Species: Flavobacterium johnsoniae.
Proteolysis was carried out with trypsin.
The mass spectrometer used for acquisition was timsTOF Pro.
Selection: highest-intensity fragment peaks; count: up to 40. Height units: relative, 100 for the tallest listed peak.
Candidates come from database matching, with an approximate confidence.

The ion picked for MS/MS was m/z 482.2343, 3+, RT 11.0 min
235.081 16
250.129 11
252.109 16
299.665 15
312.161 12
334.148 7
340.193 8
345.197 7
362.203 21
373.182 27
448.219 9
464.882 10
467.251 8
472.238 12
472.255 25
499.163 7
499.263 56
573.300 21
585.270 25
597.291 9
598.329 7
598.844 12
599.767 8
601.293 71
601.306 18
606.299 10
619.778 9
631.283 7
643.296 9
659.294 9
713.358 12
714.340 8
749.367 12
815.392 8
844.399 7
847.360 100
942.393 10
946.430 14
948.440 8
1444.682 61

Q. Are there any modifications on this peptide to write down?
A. None to report.

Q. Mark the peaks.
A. 252.11 int. HN; 299.67 y5²⁺; 362.20 y3; 373.18 b3; 472.26 b4; 499.26 y4; 573.30 a5; 598.33 y5; 601.29 b5; 606.30 y10-NH3²⁺; 713.36 y6; 844.40 y7; 847.36 b7; 946.43 b8; 1444.68 precursor

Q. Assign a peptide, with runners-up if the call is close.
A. {"SERVEMDVHNTK": 0.99}

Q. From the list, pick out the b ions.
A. b3, b4, b5, b7 and b8.

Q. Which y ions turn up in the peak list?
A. y3, y4, y5, y6 and y7.